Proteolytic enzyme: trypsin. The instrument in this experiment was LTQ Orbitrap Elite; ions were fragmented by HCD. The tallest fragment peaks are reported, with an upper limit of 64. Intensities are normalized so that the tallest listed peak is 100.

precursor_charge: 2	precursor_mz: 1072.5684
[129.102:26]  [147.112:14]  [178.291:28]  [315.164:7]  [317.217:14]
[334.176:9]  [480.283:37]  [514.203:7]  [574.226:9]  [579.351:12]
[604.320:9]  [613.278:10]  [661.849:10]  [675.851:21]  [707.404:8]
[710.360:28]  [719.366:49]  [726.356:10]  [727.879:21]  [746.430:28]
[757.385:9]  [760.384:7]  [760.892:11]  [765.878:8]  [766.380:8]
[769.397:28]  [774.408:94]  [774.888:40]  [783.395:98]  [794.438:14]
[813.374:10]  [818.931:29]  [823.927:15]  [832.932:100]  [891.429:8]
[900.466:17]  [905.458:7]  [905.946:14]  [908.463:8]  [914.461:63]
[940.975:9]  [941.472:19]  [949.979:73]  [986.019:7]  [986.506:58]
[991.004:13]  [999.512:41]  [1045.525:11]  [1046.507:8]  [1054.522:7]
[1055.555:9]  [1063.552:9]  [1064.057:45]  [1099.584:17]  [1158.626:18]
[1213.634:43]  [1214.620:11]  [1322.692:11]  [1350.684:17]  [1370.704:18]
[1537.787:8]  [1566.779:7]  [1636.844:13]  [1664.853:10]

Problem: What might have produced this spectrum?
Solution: RFTAQGLPDLNHSQVYAVK
Confidence: 0.99

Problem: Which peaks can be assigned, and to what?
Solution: 147.112 (y1), 317.217 (y3), 480.283 (y4), 579.351 (y5), 707.404 (y6), 794.438 (y7), 1158.626 (y10), 1370.704 (y12), 604.320 (b5), 986.506 (b9), 1099.584 (b10), 1213.634 (b11), 1350.684 (b12), 675.851 (b12^2+), 719.366 (b13^2+), 783.395 (b14^2+), 1664.853 (b15), 832.932 (b15^2+), 914.461 (b16^2+), 949.979 (b17^2+), 999.512 (b18^2+), 129.102 (y1-H2O), 710.360 (b13-H2O^2+), 774.888 (b14-NH3^2+), 823.927 (b15-H2O^2+), 905.458 (b16-H2O^2+), 905.946 (b16-NH3^2+), 940.975 (b17-H2O^2+), 941.472 (b17-NH3^2+), 991.004 (b18-NH3^2+), 1322.692 (a12), 1063.552 (precursor-H2O^2+), 1064.057 (precursor-NH3^2+), 315.164 (internal SQV), 334.176 (internal VYA)

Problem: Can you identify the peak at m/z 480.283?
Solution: m/z 480.283 is assigned as y4, that is, the last 4 residues (YAVK), charge 1+.